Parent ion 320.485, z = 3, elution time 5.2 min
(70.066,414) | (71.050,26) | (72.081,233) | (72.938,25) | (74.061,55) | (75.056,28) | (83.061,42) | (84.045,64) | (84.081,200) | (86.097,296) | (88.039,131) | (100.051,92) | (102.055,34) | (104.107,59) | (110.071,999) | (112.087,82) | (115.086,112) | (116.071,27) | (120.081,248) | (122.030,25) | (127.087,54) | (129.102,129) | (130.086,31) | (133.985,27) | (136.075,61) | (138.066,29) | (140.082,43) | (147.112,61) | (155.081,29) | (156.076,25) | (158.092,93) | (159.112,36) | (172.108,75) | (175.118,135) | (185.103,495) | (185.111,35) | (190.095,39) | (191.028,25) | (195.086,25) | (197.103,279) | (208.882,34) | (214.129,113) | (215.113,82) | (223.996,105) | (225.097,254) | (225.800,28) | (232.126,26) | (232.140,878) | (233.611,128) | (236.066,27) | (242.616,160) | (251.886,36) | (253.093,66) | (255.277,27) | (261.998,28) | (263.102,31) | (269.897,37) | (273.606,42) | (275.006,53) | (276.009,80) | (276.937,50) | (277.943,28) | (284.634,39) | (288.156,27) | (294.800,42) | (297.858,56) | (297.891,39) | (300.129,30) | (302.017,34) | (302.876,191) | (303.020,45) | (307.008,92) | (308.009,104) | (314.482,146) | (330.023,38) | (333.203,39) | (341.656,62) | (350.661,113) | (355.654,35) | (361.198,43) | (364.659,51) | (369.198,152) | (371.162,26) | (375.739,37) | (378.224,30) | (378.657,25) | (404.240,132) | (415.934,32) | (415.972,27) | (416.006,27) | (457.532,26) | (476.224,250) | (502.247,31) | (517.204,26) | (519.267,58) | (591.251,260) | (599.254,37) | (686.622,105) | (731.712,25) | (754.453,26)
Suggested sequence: GRFDDHGR - near certain, 99%
PTMs: none
Elemental formula: C39H58N16O13
Intensity explained: 54%
Bonds covered: 6 of 7
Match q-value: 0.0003
From protein: ATP-dependent RNA helicase DDX3Y (Ddx3y, Q62095)
Position in protein: 94-101
Precursor neutral mass: 958.433 Da
Fragment assignments: 88.04 immonium D, 110.07 immonium H, 112.09 immonium R-NH3, 120.08 immonium F, 158.09 y1-NH3, 175.12 y1, 185.10 y3++, 195.09 internal HG, 197.10 b2-NH3, 214.13 b2, 215.11 y2-NH3, 225.10 internal DH-CO, 232.14 y2, 233.61 y4-H2O++, 242.62 y4++, 253.09 internal DH, 263.10 internal FD, 300.13 y5++, 314.48 precursor-H2O+++, 333.20 a3, 355.65 b6-H2O++, 361.20 b3, 364.66 b6++, 369.20 y3, 476.22 b4, 591.25 b5, 599.25 y5

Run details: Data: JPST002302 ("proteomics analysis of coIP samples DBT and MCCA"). The sample was prepared from Mus musculus. Conditions of this sample: treatment: anti-MCCA antibody pull-down. Proteins were proteolysed with trypsin. Instrument used: Q Exactive. Fragmentation used: HCD.